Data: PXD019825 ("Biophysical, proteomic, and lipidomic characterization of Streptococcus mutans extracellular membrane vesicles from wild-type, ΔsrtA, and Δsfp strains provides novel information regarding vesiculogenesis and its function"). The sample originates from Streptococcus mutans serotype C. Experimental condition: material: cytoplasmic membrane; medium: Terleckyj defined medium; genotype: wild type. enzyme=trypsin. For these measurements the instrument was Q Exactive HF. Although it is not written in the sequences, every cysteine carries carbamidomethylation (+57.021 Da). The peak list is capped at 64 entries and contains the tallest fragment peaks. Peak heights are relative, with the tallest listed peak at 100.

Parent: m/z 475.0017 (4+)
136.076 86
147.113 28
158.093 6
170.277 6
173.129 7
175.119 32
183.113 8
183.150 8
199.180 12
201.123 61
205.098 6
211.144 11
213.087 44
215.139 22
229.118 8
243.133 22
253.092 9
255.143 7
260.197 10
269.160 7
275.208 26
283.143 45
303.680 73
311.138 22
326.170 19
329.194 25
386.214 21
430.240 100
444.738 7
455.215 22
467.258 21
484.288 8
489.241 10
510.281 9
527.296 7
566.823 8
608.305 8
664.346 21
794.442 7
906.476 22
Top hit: YFPDLEIIELHHDKK
Est. probability: 0.99
PTMs: none
Elemental formula: C89H133N21O25
Precursor mass error: -0.2 ppm
Share of listed intensity explained: 37%
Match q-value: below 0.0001
Source protein: 4-hydroxy-tetrahydrodipicolinate reductase (dapB, Q8DUL9)
Position in protein: 135-149
Organism: Streptococcus mutans
Precursor neutral mass: 1895.978 Da
Residues the ladder does not order: Y1-F2, P3-E6, E9-L10, H12-D13
Matched peaks:
136.076 → imm Y
147.113 → y1
255.143 → y4-H2O++
275.208 → y2
283.143 → a2
311.138 → b2
326.170 → int PDL
444.738 → y7-H2O++
455.215 → int PDLE
510.281 → y8++
527.296 → y4
566.823 → y9++
664.346 → y5
906.476 → y7